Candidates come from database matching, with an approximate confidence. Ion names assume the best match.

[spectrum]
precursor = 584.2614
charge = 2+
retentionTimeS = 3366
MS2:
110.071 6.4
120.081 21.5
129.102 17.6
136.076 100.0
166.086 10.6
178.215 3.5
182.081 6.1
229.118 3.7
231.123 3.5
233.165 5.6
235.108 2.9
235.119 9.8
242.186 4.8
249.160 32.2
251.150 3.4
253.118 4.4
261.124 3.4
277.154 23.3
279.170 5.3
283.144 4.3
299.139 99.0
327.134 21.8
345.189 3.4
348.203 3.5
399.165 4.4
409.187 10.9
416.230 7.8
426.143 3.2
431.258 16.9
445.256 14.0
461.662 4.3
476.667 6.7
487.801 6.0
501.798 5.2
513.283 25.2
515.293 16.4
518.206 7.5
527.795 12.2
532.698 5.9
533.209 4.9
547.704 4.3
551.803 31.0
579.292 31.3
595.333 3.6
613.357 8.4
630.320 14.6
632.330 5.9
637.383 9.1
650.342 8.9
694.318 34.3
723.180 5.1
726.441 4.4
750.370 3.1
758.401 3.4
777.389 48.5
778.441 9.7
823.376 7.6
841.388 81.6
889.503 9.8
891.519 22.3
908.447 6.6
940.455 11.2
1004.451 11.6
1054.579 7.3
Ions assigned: y3+ +SRM(ox) 409.187; y5+ +GI 579.292; y6+ +D 694.318; y7+ +F 841.388; y8+ +Y 1004.451; b2+ +YY 327.134; y3-CH4SO+ 345.189; y5-CH4SO+ 515.293; y6-CH4SO+ 630.320; y7-CH4SO+ 777.389; y7-H2O+ 823.376; y8-CH4SO+ 940.455; a2+ 299.139; imm F 120.081; imm Y 136.076
Best match: YYFDGISRM(ox) (firm)
Molecular formula: C53H74N12O16S | Calculated mass: 1166.5066 Da | Mass error: +1.4 ppm | Matched intensity: 55% | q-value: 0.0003 | From protein: Fibulin-1 (FBLN1, P23142) | Position in protein: 388-396 | Residues whose order the peaks leave open: G5-I6, S7-M9

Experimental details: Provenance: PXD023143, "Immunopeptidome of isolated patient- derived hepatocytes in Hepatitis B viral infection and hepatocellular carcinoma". Species of origin: Homo sapiens. Sample conditions: extract: HLA-I bound peptides (immunoprecipitation). Was there a digestion step? No, the peptides were measured without protease treatment. Instrument and fragmentation method: Orbitrap Fusion Lumos, HCD.